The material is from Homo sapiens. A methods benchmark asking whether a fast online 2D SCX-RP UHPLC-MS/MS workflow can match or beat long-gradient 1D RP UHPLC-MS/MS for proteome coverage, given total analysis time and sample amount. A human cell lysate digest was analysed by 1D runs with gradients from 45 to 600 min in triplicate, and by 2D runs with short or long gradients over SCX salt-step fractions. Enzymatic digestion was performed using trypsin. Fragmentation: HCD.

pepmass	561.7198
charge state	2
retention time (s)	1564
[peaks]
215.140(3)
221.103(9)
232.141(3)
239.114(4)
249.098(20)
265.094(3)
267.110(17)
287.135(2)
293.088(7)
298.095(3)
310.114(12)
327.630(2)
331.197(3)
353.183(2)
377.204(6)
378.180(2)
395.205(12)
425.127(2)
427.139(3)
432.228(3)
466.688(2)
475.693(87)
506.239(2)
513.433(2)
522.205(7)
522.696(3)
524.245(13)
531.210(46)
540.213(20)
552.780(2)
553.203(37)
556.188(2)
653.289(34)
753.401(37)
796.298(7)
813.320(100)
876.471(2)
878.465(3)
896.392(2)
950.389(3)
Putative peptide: [Carbamyl]-EHC[Carbamidomethyl]EEYGR, probability 99%
Formula: C44H63N15O18S | Monoisotopic mass: 1121.4196 Da | Precursor error: +4.8 ppm
Identified fragments: 232.141 y2+, 395.205 y3+, 524.245 y4+, 653.289 y5+, 813.320 y6+, 475.693 y7++, 310.114 b2+, 378.180 y3-NH3+, 506.239 y4-H2O+, 796.298 y6-NH3+, 466.688 y7-H2O++, 553.203 parent-NH3++, 298.095 internal HC[Carbamidomethyl], 427.139 internal HC[Carbamidomethyl]E